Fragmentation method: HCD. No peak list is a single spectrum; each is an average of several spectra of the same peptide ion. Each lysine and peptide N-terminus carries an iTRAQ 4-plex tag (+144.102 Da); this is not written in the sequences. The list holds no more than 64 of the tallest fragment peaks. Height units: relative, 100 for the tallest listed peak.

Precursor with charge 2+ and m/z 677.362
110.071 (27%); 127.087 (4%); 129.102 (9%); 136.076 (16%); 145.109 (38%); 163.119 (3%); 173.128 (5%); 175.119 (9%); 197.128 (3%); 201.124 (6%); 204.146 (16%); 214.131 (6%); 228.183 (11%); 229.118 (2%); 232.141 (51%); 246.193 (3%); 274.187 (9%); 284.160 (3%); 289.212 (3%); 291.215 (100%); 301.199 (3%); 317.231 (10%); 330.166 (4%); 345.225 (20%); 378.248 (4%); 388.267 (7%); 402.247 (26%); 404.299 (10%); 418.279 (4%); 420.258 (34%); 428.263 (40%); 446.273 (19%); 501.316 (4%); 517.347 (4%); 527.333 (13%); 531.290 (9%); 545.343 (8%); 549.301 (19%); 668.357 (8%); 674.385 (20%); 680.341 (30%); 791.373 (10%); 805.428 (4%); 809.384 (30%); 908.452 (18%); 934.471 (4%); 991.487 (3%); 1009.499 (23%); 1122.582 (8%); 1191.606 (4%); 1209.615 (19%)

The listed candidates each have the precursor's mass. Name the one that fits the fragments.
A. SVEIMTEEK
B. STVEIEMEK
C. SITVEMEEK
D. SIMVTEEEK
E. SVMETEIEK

C, i.e. SITVEMEEK.

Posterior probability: 99%
Explained peaks: 291.215 y1, 232.141 b1, 428.263 b3-H2O, 145.109 whole tag, 420.258 y2, 809.384 y5, 680.341 y4, 402.247 y2-H2O, 1009.499 y7, 345.225 b2, 674.385 b5, 549.301 y3, 446.273 b3, 908.452 y6, 204.146 a1, 527.333 b4-H2O, 317.231 a2, 791.373 y5-H2O, 274.187 y1-NH3, 531.290 y3-H2O, 545.343 b4, 1122.582 y8, 668.357 precursor-H2O++, 201.124 int TV, 173.128 int TV-CO, 330.166 int TVE, 934.471 b7, 805.428 b6, 517.347 a4, 418.279 a3, 991.487 y7-H2O, 229.118 int VE